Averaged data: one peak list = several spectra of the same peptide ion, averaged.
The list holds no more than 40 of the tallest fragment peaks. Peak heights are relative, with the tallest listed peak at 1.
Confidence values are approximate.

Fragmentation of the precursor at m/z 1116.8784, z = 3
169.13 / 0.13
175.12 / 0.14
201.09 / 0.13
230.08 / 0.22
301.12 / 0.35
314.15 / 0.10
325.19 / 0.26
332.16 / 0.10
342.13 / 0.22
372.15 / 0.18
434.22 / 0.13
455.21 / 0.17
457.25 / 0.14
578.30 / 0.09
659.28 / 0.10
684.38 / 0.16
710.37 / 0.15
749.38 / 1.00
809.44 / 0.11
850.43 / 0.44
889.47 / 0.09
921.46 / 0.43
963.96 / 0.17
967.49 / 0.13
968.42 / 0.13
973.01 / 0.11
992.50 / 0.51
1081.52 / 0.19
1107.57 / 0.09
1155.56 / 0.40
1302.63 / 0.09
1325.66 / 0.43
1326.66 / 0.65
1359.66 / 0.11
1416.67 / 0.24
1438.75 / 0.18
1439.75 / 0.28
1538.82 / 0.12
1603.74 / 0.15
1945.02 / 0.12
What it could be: {"NDAAPEDIAAIVIEPVQGEGGFYAATPAFMQR": "99%"}
Modified residues: none | Formula: C149H226N38O48S | Calculated mass: 3347.6132 Da
Assigned peaks: 749.38 [y(6)] | 992.50 [y(9)] | 850.43 [y(7)] | 921.46 [y(8)] | 1155.56 [y(10)] | 301.12 [b(3)] | 325.19 [int PVQ] | 1416.67 [y(13)] | 342.13 [int PED] | 230.08 [b(2)] | 1081.52 [b(11)] | 372.15 [b(4)] | 455.21 [int PEDI] | 963.96 [y(18)++] | 175.12 [y(1)] | 434.22 [y(3)] | 1359.66 [y(12)] | 1302.63 [y(11)]

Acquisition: The sample was sourced from Escherichia coli. The fragmentation method was HCD.